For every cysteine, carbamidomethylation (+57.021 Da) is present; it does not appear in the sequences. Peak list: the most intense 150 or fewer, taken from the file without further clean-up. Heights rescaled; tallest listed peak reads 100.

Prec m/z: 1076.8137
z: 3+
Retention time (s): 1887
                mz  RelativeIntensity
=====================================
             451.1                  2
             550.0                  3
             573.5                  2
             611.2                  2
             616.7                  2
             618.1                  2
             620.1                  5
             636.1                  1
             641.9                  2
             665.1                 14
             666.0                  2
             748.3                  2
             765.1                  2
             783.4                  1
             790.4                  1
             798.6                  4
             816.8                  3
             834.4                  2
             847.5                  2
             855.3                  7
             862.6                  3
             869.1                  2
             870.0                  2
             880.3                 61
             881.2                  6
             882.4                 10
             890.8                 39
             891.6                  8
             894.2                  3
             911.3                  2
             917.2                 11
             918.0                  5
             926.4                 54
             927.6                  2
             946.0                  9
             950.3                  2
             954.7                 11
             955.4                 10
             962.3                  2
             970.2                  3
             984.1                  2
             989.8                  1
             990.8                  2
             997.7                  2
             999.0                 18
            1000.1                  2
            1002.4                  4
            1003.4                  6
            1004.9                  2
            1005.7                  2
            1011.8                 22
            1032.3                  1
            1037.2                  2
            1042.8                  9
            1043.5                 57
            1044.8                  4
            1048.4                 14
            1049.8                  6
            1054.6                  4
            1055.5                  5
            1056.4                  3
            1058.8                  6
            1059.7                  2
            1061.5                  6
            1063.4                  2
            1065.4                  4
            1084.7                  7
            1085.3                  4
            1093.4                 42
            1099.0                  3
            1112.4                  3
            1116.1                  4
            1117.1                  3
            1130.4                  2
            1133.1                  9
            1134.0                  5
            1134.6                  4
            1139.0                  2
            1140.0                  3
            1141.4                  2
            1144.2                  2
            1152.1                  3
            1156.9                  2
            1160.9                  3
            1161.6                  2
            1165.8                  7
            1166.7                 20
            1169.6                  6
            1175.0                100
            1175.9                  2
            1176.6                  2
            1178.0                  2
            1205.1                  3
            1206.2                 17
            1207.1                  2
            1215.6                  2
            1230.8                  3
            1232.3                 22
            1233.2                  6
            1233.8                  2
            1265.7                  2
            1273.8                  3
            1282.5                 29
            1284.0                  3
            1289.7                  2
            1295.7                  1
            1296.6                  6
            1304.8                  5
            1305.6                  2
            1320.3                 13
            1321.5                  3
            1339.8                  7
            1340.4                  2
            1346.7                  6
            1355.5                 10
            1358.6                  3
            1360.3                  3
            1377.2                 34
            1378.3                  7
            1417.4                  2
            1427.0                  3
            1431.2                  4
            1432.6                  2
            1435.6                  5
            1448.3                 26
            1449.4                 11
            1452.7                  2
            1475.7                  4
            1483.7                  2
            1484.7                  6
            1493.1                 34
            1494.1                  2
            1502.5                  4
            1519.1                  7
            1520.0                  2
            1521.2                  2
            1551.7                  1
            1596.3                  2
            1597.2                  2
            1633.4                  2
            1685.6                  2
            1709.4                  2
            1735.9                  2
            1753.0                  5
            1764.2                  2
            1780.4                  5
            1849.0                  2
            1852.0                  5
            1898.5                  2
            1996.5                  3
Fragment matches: 620.1 = y5, 880.3 = y7 +PY, 1043.5 = y8 +Y, 1206.2 = y9 +Y, 1320.3 = y10 +N, 1377.2 = y11 +G, 1448.3 = y12 +A, 816.8 = y14²⁺ +LA, 970.2 = y16²⁺ +CM(+15.99), 1996.5 = y17 +G, 999.0 = y17²⁺, 1048.4 = y18²⁺ +V, 1112.4 = y19²⁺ +Q, 1233.8 = y21²⁺ +EN, 1282.5 = y22²⁺ +P, 1339.8 = y23²⁺ +D, 550.0 = b5, 665.1 = b6 +D, 1133.1 = b10, 1232.3 = b11 +V, 798.6 = b14²⁺ +GCM(+15.99), 855.3 = b15²⁺ +L, 890.8 = b16²⁺ +A, 926.4 = b17²⁺ +A, 954.7 = b18²⁺ +G, 1011.8 = b19²⁺ +N, 1093.4 = b20²⁺ +Y, 1175.0 = b21²⁺ +Y, 1355.5 = b24²⁺ +PYT, 1435.6 = b25²⁺ +C, 1493.1 = b26²⁺ +D, 1360.3 = y11-NH3, 917.2 = b17-H2O²⁺, 882.4 = b16-NH3²⁺ or b16-H2O²⁺, 666.0 = b6 13C, 881.2 = y7 13C, 1134.0 = b10 13C, 1207.1 = y9 13C, 1233.2 = b11 13C, 1378.3 = y11 13C
Putative peptide: IAHEVDPENQVGCM(+15.99)LAAGNYYPYTCDPK - 0.99
PTMs: oxidation on M14; Theoretical neutral mass: 3227.3998 Da; Explained intensity: 67%; Bonds covered: 19 of 27; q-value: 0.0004; From protein: 6-phospho-beta-glucosidase (C8U37_104112, A0A2T5INR2); Position in protein: 222-249; Order not fixed by the main ion series: I1-V5, E8-N9, C13-M14, P22-Y23, P27-K28

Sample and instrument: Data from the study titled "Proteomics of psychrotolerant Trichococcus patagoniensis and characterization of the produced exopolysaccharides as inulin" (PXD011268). This sample is of Trichococcus patagoniensis origin. Recorded for this sample: strain: DSM 18806T; material: cells; treatment: growth at 30 °C; extract: French press lysate, in-gel tryptic digest; fraction: gel slice b. For digestion, trypsin was used. The spectra come from LTQ Orbitrap, and fragmentation was by CID. Fragment tolerance: 0.5 m/z.